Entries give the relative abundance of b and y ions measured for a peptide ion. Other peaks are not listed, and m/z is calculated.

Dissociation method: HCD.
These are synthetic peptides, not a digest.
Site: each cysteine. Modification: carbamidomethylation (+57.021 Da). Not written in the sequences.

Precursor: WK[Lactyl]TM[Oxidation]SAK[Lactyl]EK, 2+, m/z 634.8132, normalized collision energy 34
147.113 15 y1
276.155 13 y2
387.203 31 b2
441.715 1 y7 2+
476.271 28 y3
488.250 8 b3
541.774 5 y8 2+
547.309 14 y4
634.341 34 y5
635.286 5 b4
781.376 23 y6
793.355 2 b6
882.424 100 y7
993.471 1 b7
1082.540 35 y8

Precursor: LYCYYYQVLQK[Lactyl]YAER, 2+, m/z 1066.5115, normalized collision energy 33
175.119 44 y1
277.155 41 b2
304.162 8 y2
375.199 23 y3
538.262 36 y4
738.378 39 y5
866.437 40 y6
979.521 80 y7
1078.589 66 y8
1206.648 70 y9
1369.711 100 y10
1532.774 61 y11
1695.838 25 y12

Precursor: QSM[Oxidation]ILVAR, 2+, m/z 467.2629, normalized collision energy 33
175.119 100 y1
216.098 10 b2
246.156 22 y2
345.224 50 y3
458.309 66 y4
571.393 29 y5
718.428 5 y6
805.460 5 y7

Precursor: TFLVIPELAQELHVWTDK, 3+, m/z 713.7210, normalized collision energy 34
147.113 12 y1
249.123 100 b2
262.140 10 y2
362.207 63 b3
363.187 18 y3
461.276 16 b4
549.267 30 y4
613.812 3 y10 2+
648.335 15 y5
670.354 8 y11 2+
734.875 4 y12 2+
783.402 40 y13 2+
785.394 18 y6
839.944 9 y14 2+
898.478 11 y7
1019.554 4 y17 2+
1027.521 11 y8
1155.579 12 y9
1226.616 27 y10
1339.700 13 y11
1468.743 6 y12
1565.796 18 y13

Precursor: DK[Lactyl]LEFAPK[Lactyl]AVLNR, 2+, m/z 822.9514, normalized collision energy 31
175.119 27 y1
289.162 5 y2
316.150 100 b2
402.246 18 y3
429.234 43 b3
435.264 5 y7 2+
470.782 1 y8 2+
501.314 6 y4
558.277 18 b4
572.352 8 y5
665.380 3 y11 2+
705.345 8 b5
772.468 3 y6
776.383 2 b6
869.520 87 y7
873.435 1 b7
940.557 54 y8
1087.626 67 y9
1216.668 39 y10
1243.657 1 b10
1329.753 17 y11

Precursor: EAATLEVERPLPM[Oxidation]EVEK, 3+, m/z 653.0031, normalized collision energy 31
147.113 60 y1
201.087 48 b2
272.124 3 b3
276.155 35 y2
373.172 10 b4
374.681 2 y6 2+
375.224 26 y3
504.266 5 y4
557.800 4 y9 2+
615.298 12 b6
622.321 38 y10 2+
651.302 8 y5
671.855 24 y11 2+
714.367 8 b7
736.377 100 y12 2+
748.355 21 y6
792.919 38 y13 2+
841.427 2 b15 2+
843.443 32 y14 2+
878.961 28 y15 2+
914.480 7 y16 2+
958.491 9 y8
1096.563 8 b10
1243.635 2 y10
1471.746 1 y12
1584.830 2 y13
1681.847 1 b15

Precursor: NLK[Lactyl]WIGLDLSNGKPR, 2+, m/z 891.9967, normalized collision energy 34
175.119 16 y1
228.134 10 b2
272.172 16 y2
400.267 1 y3
428.250 81 b3
457.288 5 y4
500.283 7 y9 2+
571.331 3 y5
614.330 16 b4
658.363 10 y6
727.414 5 b5
771.447 29 y7
778.433 4 y13 2+
784.435 2 b6
886.474 20 y8
999.558 11 y9
1056.580 100 y10
1169.664 58 y11
1355.743 54 y12
1383.727 2 b12
1555.859 9 y13

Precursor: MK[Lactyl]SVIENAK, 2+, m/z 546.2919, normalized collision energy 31
147.113 13 y1
218.150 7 y2
287.663 1 y5 2+
332.164 58 b2
380.699 1 b6 2+
419.196 14 b3
461.235 18 y4
473.239 2 b8 2+
480.772 9 y8 2+
518.264 4 b4
574.320 23 y5
631.348 1 b5
673.388 17 y6
760.420 100 y7
874.434 1 b7
960.536 15 y8

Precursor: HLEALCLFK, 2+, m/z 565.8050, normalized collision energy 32
147.113 57 y1
226.119 3 b4 2+
251.150 100 b2
282.661 4 b5 2+
294.181 49 y2
362.676 7 b6 2+
380.193 12 b3
407.265 5 y3
419.218 12 b7 2+
451.230 17 b4
497.276 3 y8 2+
564.314 18 b5
567.296 14 y4
680.380 10 y5
724.345 35 b6
751.417 14 y6
837.429 21 b7
880.460 74 y7
984.497 11 b8
993.544 49 y8

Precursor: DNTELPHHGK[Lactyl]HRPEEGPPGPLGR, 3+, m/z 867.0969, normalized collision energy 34
175.119 8 y1
230.077 12 b2
331.125 6 b3
460.167 9 b4
750.426 8 y8
799.924 6 y14 2+
807.363 6 b7
828.434 26 y15 2+
896.964 28 y16 2+
944.422 4 b8
965.493 7 y17 2+
1014.020 100 y18 2+
1070.562 7 y19 2+
1105.564 13 y11
1135.083 6 y20 2+